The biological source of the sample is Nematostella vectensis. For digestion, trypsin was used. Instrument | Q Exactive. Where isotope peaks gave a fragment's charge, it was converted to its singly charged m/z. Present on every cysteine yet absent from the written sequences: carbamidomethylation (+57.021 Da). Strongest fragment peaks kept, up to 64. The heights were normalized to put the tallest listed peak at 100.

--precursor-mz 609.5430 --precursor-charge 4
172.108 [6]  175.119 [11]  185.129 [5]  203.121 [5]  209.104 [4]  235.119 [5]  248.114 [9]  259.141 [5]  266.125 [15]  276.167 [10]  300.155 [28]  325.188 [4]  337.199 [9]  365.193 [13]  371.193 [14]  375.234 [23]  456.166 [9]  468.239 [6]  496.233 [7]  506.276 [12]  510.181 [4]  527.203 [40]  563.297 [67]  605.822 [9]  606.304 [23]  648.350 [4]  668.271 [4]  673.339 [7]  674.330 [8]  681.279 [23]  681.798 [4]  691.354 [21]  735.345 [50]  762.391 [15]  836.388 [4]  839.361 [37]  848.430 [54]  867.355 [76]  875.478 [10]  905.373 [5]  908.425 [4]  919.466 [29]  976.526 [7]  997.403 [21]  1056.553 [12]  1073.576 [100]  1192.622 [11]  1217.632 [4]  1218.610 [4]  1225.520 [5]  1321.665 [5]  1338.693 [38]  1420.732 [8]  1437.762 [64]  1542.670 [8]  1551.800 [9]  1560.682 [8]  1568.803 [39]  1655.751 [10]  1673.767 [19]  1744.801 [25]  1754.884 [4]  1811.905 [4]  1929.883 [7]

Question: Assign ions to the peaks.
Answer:
175.12  y1 +R
276.17  y2 +T
375.23  y3 +V
506.28  y4 +M
563.30  y5 +G
691.35  y6 +Q
762.39  y7 +A
875.48  y8 +L
976.53  y9 +T
1073.58  y10 +P
605.82  y11(2+) +H
1338.69  y13 +GA
1437.76  y14 +V
1568.80  y15 +M
1754.88  y16 +W
1811.91  y17 +G
456.17  b4
527.20  b5 +A
681.28  b7 +PG
867.36  b8 +W
1225.52  b12
681.80  b13(2+) +H
1560.68  b15 +PT
1673.77  b16 +L
1744.80  b17 +A
1929.88  b19 +QG
259.14  y2-NH3
673.34  y6-H2O
674.33  y6-NH3
1056.55  y10-NH3
1192.62  y11-H2O
1321.67  y13-NH3
1420.73  y14-NH3
1542.67  b15-H2O
1655.75  b16-H2O
839.36  a8
185.13  int LA
209.10  int HA
235.12  int HP
266.13  int GAH
365.19  int VGAH

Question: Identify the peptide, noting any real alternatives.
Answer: CGTHAPGWMVGAHPTLAQGMVTR (prob. 99%)

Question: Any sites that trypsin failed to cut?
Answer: The peptide contains none.